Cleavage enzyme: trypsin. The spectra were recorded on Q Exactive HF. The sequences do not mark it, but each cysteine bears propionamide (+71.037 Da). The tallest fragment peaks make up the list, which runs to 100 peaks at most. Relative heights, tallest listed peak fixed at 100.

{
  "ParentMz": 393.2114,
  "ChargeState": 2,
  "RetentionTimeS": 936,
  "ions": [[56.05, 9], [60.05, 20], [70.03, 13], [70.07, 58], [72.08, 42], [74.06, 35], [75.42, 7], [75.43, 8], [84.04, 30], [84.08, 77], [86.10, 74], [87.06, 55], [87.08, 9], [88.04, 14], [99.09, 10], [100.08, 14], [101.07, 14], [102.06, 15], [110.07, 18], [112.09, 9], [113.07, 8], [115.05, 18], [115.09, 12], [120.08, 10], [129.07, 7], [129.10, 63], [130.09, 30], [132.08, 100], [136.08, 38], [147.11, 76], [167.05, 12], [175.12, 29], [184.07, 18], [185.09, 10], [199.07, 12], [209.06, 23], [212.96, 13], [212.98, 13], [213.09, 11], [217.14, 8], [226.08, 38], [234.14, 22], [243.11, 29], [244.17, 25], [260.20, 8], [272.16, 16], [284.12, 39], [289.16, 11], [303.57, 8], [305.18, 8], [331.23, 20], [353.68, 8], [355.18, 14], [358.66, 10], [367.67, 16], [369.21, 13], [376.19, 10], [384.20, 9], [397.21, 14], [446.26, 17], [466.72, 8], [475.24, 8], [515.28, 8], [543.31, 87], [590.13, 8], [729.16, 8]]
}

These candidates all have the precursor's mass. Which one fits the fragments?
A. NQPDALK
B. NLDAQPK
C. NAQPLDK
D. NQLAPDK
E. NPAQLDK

Result: A, NQPDALK. b and y ions matched to peaks: 7 for A, 2 for B, 1 for C, 4 for D and 1 for E.

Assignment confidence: high, 98%
Peak assignments: imm(P) (70.07), imm(Q-17) (84.04), imm(K-17) (84.08), imm(L/I) (86.10), a1 (87.06), imm(D) (88.04), imm(Q) (101.07), y1-18 (129.10), y1-17 (130.09), y1 (147.11), b2-17 (226.08), b2 (243.11), y2 (260.20), y5^2+ (272.16), internal PDA (284.12), y3 (331.23), precursor-18^2+ (384.20), internal PDAL (397.21), y4 (446.26), y5 (543.31)